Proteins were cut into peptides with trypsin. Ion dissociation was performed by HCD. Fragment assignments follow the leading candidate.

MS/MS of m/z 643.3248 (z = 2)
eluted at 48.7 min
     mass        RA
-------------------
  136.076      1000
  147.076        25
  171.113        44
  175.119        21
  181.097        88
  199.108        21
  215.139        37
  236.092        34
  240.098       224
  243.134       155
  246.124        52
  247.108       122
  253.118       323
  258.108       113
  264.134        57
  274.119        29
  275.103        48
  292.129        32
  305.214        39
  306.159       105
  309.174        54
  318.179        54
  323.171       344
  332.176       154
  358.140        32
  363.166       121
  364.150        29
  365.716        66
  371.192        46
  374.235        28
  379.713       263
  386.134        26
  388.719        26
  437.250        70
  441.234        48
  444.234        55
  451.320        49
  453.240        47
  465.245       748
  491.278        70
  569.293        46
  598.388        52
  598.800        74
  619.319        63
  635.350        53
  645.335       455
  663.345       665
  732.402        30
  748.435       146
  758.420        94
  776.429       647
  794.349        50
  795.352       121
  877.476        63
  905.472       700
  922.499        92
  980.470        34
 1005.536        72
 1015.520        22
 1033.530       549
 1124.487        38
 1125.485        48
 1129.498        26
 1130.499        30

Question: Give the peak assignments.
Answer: 136.076 imm. Y, 171.113 int(PT-28), 181.097 int(PT-18), 199.108 int(PT), 215.139 int(TL), 240.098 int(EQ-18), 243.134 int(LE), 253.118 y2, 258.108 int(EQ), 264.134 int(QY-28), 292.129 int(QY), 305.214 tag ion, 363.166 y3-18, 364.150 y3-17, 371.192 int(LEQ), 437.250 a1, 441.234 int(PTLE), 465.245 b1, 569.293 int(PTLEQ), 635.350 a3, 645.335 b3-18, 663.345 b3, 748.435 a4, 758.420 b4-18, 776.429 b4, 877.476 a5, 905.472 b5, 1005.536 a6, 1015.520 b6-18, 1033.530 b6

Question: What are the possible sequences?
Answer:
  [TMTpro]-C[Carbamidomethyl]PTLEQYA, very high

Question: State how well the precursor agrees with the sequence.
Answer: Theoretical m/z = 643.3245, thus error = +0.4 ppm.

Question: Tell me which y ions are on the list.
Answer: y2.